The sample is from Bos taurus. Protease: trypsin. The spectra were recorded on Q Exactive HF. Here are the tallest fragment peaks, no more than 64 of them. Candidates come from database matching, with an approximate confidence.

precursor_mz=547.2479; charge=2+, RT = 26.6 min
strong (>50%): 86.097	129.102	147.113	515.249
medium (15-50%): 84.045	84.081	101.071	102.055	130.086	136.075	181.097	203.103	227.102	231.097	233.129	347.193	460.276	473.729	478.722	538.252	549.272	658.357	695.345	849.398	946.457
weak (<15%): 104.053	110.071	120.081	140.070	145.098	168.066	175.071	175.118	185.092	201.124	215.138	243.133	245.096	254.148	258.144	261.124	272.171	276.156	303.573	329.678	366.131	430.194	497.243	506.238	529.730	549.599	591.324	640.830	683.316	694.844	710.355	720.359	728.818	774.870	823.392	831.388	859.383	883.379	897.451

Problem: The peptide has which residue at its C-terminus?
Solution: Lysine, symbol K.

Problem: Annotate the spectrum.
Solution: 147.113 = y1 +K, 276.156 = y2 +E, 347.193 = y3 +A, 460.276 = y4 +L, 591.324 = y5 +M, 720.359 = y6 +E, 849.398 = y7 +E, 946.457 = y8 +P, 473.729 = y8^2, 245.096 = b2 +M(ox)P, 129.102 = y1-H2O, 130.086 = y1-NH3, 258.144 = y2-H2O, 831.388 = y7-H2O, 181.097 = b2-CH4SO, 515.249 = prec-CH4SO^2, 84.045 = imm(E-H2O), 84.081 = imm(K-NH3), 86.097 = imm(L/I), 102.055 = imm(E), 104.053 = imm(M)

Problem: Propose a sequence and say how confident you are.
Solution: {"M(ox)PEEMLAEK": "99%"}

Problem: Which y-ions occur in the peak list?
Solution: y1, y2, y3, y4, y5, y6, y7 and y8.

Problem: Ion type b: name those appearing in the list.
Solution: b2.

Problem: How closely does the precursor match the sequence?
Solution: Calculation gives m/z 547.2488, hence an error of -1.7 ppm.